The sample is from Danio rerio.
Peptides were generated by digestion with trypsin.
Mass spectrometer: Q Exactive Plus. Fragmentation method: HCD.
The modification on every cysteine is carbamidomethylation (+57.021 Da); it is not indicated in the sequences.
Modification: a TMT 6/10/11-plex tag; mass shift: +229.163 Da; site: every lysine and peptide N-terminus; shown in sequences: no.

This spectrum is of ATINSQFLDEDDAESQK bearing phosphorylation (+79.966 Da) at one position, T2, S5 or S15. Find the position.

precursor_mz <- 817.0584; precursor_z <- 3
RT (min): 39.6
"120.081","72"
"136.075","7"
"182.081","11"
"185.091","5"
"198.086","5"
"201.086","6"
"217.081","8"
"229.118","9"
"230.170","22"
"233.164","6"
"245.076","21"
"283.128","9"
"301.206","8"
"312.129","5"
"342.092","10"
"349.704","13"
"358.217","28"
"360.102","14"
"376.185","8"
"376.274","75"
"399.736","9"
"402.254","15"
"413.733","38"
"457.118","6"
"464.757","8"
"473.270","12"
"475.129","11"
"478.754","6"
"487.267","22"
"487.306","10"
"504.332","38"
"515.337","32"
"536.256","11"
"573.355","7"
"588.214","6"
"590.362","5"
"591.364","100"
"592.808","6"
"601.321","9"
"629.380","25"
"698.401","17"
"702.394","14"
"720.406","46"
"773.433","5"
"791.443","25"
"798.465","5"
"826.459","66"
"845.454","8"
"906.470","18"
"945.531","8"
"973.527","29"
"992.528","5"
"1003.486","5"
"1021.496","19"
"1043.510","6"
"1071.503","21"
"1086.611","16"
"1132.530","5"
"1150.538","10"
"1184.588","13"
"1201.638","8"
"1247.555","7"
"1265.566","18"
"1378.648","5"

b2 at 402.254, b3 at 515.337 and b4 at 629.380 can be matched with the modification on S5, but not with it on T2. Localization to S5 is in line with y3 at 591.364, y4 at 720.406 and y5 at 791.443; localization to S15 is not. The modification sits at S5, so the peptide is ATINS[+79.9663]QFLDEDDAESQK.

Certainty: 99%
Peak annotations:
376.274  y1
504.332  y2
591.364  y3
720.406  y4
791.443  y5
906.470  y6
1021.496  y7
1150.538  y8
1265.566  y9
1378.648  y10
301.206  b1
402.254  b2
515.337  b3
629.380  b4
1071.503  b7
1184.588  b8
487.306  y2-NH3
573.355  y3-H2O
702.394  y4-H2O
773.433  y5-H2O
1003.486  y7-H2O
1132.530  y8-H2O
1247.555  y9-H2O
698.401  b5-H3PO4
826.459  b6-H3PO4
973.527  b7-H3PO4
1086.611  b8-H3PO4
1201.638  b9-H3PO4
1043.510  a7
201.086  internal-AE
217.081  internal-ES
229.118  internal-LD
245.076  internal-DE
342.092  internal-DED-H2O
360.102  internal-DED
376.185  internal-FLD
475.129  internal-DEDD
120.081  immonium F
230.170  cleaved tag